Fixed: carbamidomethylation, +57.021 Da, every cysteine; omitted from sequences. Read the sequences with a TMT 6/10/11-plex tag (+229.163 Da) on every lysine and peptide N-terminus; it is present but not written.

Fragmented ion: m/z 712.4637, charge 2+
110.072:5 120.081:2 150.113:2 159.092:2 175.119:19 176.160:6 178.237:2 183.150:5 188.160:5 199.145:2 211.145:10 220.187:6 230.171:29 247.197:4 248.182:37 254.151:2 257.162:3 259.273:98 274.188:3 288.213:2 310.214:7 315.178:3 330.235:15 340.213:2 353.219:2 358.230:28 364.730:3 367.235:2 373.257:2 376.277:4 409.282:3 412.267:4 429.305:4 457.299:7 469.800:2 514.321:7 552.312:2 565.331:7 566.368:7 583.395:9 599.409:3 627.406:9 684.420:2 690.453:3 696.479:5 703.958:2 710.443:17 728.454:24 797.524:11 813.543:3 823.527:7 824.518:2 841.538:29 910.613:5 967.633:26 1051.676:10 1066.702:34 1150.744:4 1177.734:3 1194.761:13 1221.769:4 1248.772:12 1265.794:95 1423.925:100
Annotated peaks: 175.12 (y_1 +R); 274.19 (y_2 +V); 373.26 (y_3 +V); 583.40 (y_5 +PL); 696.48 (y_6 +L); 797.52 (y_7 +T); 910.61 (y_8 +L); 967.63 (y_9 +G); 1066.70 (y_10 +V); 358.23 (b_1 +Q); 457.30 (b_2 +V); 514.32 (b_3 +G); 627.41 (b_4 +L); 728.45 (b_5 +T); 841.54 (b_6 +L); 1051.68 (b_8 +PL); 1150.74 (b_9 +V); 257.16 (y_2-NH3); 566.37 (y_5-NH3); 710.44 (b_5-H2O); 823.53 (b_6-H2O); 824.52 (b_6-NH3); 330.24 (a_1); 429.31 (a_2); 599.41 (a_4); 813.54 (a_6); 703.96 (prec-NH3²⁺); 1423.93 (prec); 310.21 (int(PLV)); 409.28 (int(PLVV)); 230.17 (intact tag)
Proposed peptide: QVGLTLPLVVR
Probability correct: 99%
PTMs: only the fixed ones
Elemental formula: C63[13C]4H119N16[15N]O16
Mass error: +0.2 ppm
Explained intensity: 55%
Cleavages seen: 9 of 10
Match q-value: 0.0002
Protein: Succinate--CoA ligase [ADP-forming] subunit beta (sucC, P80886)
Position in protein: 338-348
Order not shown by the fragments: P7-L8

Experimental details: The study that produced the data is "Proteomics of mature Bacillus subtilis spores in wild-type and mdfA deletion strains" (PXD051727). The sample is from Bacillus subtilis PY79. Enzymatic digestion was performed using trypsin. Acquired on Orbitrap Fusion.